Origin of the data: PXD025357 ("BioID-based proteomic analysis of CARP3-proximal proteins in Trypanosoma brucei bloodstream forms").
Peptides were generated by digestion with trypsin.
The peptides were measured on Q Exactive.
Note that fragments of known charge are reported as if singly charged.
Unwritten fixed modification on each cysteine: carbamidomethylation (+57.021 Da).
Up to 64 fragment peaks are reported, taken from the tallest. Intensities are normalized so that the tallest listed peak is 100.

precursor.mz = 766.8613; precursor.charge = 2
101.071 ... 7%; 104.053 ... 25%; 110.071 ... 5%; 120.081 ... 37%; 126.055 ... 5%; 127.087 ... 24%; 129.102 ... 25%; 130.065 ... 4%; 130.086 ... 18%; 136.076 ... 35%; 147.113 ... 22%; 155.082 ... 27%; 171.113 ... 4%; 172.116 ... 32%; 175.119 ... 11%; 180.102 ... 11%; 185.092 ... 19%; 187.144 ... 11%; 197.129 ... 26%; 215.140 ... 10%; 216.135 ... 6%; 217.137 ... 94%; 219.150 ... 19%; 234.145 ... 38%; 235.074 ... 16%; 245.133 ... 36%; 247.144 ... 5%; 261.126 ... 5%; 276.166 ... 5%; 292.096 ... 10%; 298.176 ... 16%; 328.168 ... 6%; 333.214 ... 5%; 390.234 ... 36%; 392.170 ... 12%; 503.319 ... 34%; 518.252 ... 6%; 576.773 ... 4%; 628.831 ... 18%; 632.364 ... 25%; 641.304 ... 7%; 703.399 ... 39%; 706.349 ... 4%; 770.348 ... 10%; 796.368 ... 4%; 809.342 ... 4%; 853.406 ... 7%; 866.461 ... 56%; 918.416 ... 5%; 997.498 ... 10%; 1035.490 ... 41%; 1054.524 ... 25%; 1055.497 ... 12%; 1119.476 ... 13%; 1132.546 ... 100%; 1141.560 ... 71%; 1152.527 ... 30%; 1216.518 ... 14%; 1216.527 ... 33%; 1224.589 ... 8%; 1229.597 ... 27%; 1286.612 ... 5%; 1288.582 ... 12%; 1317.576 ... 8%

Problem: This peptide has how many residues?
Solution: Peptide length = 14 residues.

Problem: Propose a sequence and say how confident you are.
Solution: MLM(ox)SGMYAELGVSK
P(correct): 0.98

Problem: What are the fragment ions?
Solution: {"104.053": "Imm-M", "129.102": "y1-H2O", "130.086": "y1-NH3", "136.076": "Imm-Y", "147.113": "y1", "171.113": "internal LG", "216.135": "y2-H2O", "217.137": "a2", "234.145": "y2", "235.074": "internal M(ox)S", "245.133": "b2", "261.126": "internal LM(ox)", "292.096": "internal M(ox)SG", "328.168": "b3-CH4SO", "333.214": "y3", "390.234": "y4", "392.170": "b3", "503.319": "y5", "632.364": "y6", "703.399": "y7", "866.461": "y8", "997.498": "y9", "1054.524": "y10", "1141.560": "y11", "1224.589": "y12-CH4SO", "1288.582": "y12"}

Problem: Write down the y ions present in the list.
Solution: y1, y2, y3, y4, y5, y6, y7, y8, y9, y10, y11 and y12.

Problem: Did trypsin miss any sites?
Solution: Missed sites: 0.

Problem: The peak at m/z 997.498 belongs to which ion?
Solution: m/z 997.498 is y9: the last 9 residues (MYAELGVSK), charge 1+.